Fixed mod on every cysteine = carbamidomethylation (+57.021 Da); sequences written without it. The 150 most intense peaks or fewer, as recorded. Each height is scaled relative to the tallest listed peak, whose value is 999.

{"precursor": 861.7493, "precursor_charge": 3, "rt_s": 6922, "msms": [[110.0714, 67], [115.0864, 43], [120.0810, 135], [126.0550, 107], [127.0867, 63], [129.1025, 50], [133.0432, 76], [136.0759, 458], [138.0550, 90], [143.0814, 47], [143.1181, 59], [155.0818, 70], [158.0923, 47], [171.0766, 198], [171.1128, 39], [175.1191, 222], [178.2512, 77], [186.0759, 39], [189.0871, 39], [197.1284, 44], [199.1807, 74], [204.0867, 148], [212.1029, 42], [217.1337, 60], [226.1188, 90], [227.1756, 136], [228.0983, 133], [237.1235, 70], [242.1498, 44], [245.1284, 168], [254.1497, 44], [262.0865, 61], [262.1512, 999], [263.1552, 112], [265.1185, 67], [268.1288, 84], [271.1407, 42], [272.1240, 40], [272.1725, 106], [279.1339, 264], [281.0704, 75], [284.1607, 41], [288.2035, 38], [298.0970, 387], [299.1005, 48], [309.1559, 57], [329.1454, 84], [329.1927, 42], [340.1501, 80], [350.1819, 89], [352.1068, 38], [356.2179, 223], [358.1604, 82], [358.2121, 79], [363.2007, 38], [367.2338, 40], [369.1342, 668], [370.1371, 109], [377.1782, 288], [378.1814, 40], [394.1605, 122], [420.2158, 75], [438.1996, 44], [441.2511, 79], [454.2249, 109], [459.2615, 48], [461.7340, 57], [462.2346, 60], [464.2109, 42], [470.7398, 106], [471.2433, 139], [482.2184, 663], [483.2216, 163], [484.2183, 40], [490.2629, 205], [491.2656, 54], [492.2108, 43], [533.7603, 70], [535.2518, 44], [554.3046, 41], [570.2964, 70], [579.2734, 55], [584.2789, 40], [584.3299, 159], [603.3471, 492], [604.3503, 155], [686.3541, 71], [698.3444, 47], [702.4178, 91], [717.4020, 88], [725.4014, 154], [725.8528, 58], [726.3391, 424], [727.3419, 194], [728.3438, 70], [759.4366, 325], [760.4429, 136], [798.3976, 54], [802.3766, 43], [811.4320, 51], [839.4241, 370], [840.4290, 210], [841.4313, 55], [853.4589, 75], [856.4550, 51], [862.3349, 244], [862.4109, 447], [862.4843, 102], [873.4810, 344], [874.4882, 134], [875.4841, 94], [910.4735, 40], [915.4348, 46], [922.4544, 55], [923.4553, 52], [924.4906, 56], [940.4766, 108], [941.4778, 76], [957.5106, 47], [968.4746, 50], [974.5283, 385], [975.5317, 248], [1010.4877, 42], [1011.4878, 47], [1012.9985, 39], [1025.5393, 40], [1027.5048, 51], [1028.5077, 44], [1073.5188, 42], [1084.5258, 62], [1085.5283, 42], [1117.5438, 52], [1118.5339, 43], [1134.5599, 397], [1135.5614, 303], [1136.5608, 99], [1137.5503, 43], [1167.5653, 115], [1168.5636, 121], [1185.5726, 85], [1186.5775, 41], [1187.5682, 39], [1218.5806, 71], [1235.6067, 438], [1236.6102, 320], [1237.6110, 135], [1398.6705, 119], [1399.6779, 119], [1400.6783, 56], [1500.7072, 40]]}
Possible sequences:
- CHALPFITSGTYTCTNGVLLDSR 99%
Chemical formula: C111H175N31O36S2
Theoretical neutral mass: 2582.2257 Da
Share of listed intensity explained: 71%
Bond coverage: 21 of 22
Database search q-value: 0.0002
Protein: Sushi repeat-containing protein SRPX2 (SRPX2, O60687)
Protein positions: 122-144
Order not fixed by the main ion series: C1-H2
Ion assignments: 110.0714 = H immonium, 120.0810 = F immonium, 133.0432 = a1, 136.0759 = Y immonium, 158.0923 = y1-NH3, 171.0766 = internal-TS-H2O, 175.1191 = y1, 189.0871 = internal-TS, 199.1807 = internal-LL-CO, 217.1337 = internal-PF-CO, 227.1756 = internal-LL, 237.1235 = y4-NH3 2+, 245.1284 = internal-PF, 262.0865 = internal-TC, 262.1512 = y2, 263.1552 = y2 isotope, 265.1185 = internal-TY, 271.1407 = internal-NGV, 298.0970 = b2, 299.1005 = b2 isotope, 358.2121 = internal-LPF, 369.1342 = b3, 370.1371 = b3 isotope, 377.1782 = y3, 378.1814 = y3 isotope, 420.2158 = b7 2+, 454.2249 = a4, 459.2615 = internal-PFIT, 461.7340 = b8-H2O 2+, 462.2346 = b8-H2O 2+ isotope, 464.2109 = b4-H2O, 470.7398 = b8 2+, 482.2184 = b4, 483.2216 = b4 isotope, 490.2629 = y4, 491.2656 = y4 isotope, 533.7603 = b10-H2O 2+, 579.2734 = b5, 603.3471 = y5, 604.3503 = y5 isotope, 698.3444 = a6, 702.4178 = y6, 726.3391 = b6, 727.3419 = b6 isotope, 728.3438 = b6 2nd isotope, 759.4366 = y7, 760.4429 = y7 isotope, 811.4320 = a7, 839.4241 = b7, 840.4290 = b7 isotope, 841.4313 = b7 2nd isotope, 856.4550 = y8-NH3, 873.4810 = y8, 874.4882 = y8 isotope, 875.4841 = y8 2nd isotope, 922.4544 = b8-H2O, 923.4553 = b8-H2O isotope, 940.4766 = b8, 941.4778 = b8 isotope, 974.5283 = y9, 975.5317 = y9 isotope, 1027.5048 = b9, 1028.5077 = b9 isotope, 1084.5258 = b10, 1085.5283 = b10 isotope, 1134.5599 = y10, 1135.5614 = y10 isotope, 1136.5608 = y10 2nd isotope, 1167.5653 = b11-H2O, 1168.5636 = b11-H2O isotope, 1185.5726 = b11, 1186.5775 = b11 isotope, 1218.5806 = y11-NH3, 1235.6067 = y11, 1236.6102 = y11 isotope, 1237.6110 = y11 2nd isotope, 1398.6705 = y12, 1399.6779 = y12 isotope, 1400.6783 = y12 2nd isotope

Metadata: The sample under study is from Homo sapiens. Recorded for this sample: material: intervertebral disc; extract: 4M guanidine hydrochloride extract, tryptic peptides; fraction: high pH reversed-phase fraction 2. The protease here was trypsin. The fragmentation method was HCD, and the measurements were made on Orbitrap Fusion Lumos.